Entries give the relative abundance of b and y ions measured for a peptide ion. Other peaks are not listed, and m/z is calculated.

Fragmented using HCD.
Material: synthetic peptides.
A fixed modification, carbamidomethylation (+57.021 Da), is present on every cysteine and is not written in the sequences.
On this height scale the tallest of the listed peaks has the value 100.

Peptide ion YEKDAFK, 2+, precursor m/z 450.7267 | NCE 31
> (147.1128 74) y1+
> (293.1132 27) b2+
> (294.1812 26) y2+
> (304.6738 5) y5++
> (365.2183 48) y3+
> (369.1951 4) y6++
> (421.2082 4) b3+
> (480.2453 53) y4+
> (536.2351 19) b4+
> (607.2722 18) b5+
> (608.3402 100) y5+
> (737.3828 86) y6+
> (754.3406 15) b6+

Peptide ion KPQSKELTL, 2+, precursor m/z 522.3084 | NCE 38
> (132.1019 40) y1+
> (226.1550 29) b2+
> (233.1496 100) y2+
> (349.6952 10) b6++
> (354.2136 20) b3+
> (406.2372 12) b7++
> (441.2456 43) b4+
> (456.7611 11) b8++
> (458.2609 59) y8++
> (569.3406 18) b5+
> (603.3712 9) y5+
> (690.4033 22) y6+
> (698.3832 36) b6+
> (811.4672 33) b7+
> (818.4618 11) y7+
> (912.5149 9) b8+
> (915.5146 39) y8+

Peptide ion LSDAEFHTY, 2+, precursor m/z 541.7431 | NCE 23
> (182.0812 3) y1+
> (201.1234 57) b2+
> (283.1288 5) y2+
> (284.1317 1) y4++
> (316.1503 14) b3+
> (384.1716 1) y6++
> (387.1874 9) b4+
> (400.6823 1) b7++
> (420.1878 9) y3+
> (441.6851 4) y7++
> (451.2061 4) b8++
> (485.2010 5) y8++
> (516.2300 7) b5+
> (567.2562 19) y4+
> (663.2985 1) b6+
> (696.2988 22) y5+
> (767.3359 26) y6+
> (800.3574 4) b7+
> (882.3629 100) y7+
> (901.4050 2) b8+
> (969.3948 72) y8+

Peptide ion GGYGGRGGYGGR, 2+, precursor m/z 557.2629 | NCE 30
> (115.0502 2) b2+
> (175.1190 29) y1+
> (278.1135 11) b3+
> (289.1619 9) y3+
> (335.1350 4) b4+
> (418.7097 3) y9++
> (452.2252 3) y4+
> (500.2414 3) y10++
> (509.2467 4) y5+
> (548.2576 100) b6+
> (566.2681 49) y6+
> (662.3005 5) b8+
> (825.3638 18) b9+
> (882.3853 14) b10+
> (939.4067 29) b11+